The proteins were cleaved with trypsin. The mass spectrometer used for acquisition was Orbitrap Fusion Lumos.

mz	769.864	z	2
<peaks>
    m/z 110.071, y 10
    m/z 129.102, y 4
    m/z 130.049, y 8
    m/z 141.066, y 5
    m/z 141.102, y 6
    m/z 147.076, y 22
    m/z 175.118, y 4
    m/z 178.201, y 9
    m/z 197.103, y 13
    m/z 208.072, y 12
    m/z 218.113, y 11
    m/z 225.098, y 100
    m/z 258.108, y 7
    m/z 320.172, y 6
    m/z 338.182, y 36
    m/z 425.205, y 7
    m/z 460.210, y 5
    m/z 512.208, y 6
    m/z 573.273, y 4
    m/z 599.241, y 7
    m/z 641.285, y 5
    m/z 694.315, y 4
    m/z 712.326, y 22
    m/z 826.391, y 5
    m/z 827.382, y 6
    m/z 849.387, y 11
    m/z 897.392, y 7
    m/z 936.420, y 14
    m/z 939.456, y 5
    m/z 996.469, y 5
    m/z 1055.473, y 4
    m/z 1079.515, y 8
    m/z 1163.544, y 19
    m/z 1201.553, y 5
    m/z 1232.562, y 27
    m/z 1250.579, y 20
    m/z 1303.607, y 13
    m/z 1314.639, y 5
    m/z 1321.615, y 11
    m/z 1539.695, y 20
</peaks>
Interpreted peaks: 225.098 [b(2)] | 338.182 [b(3)] | 1232.562 [b(12)-H2O] | 147.076 [y(1)] | 712.326 [b(7)] | 1250.579 [b(12)] | 1163.544 [b(11)] | 936.420 [b(9)] | 197.103 [a(2)] | 1303.607 [b(13)-H2O] | 218.113 [y(2)] | 1321.615 [b(13)] | 849.387 [b(8)] | 110.071 [immonium H] | 130.049 [y(1)-NH3] | 320.172 [b(3)-H2O] | 641.285 [b(6)] | 1201.553 [y(12)] | 1314.639 [y(13)] | 694.315 [b(7)-H2O] | 573.273 [b(11)-H2O 2+]
Best match: SHISTDAHSLNSAAQ - 0.99
Mods: none
Share of listed intensity explained: 74%
Observed mass: 1537.713 Da